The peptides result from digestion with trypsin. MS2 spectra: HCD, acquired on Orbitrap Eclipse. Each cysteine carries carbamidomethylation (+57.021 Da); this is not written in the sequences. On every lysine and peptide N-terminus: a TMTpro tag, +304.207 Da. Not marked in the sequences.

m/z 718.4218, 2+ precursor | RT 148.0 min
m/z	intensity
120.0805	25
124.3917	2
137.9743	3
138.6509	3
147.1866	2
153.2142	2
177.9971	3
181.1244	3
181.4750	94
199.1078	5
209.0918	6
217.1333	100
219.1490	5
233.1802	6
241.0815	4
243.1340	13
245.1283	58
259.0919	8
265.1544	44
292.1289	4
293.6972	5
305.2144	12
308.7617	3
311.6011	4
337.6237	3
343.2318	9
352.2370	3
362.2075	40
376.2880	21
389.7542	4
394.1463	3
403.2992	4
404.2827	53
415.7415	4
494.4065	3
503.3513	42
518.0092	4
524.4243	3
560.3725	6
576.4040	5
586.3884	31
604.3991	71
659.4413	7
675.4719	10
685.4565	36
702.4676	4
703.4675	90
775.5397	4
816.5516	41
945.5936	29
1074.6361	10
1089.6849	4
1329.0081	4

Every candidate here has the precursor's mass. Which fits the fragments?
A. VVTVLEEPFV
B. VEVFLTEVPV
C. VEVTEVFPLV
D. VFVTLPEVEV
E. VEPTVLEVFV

VVTVLEEPFV, option A.

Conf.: 0.99
What each peak is: F immonium (120.08); int(PF-CO) (217.13); int(EE-H2O) (241.08); int(LE) (243.13); int(PF) (245.13); int(EE) (259.09); y2 (265.15); intact tag (305.21); y3 (362.21); a1 (376.29); b1 (404.28); b2 (503.35); a3 (576.40); b3-H2O (586.39); b3 (604.40); a4 (675.47); b4-H2O (685.46); b4 (703.47); b5 (816.55); b6 (945.59); b7 (1074.64)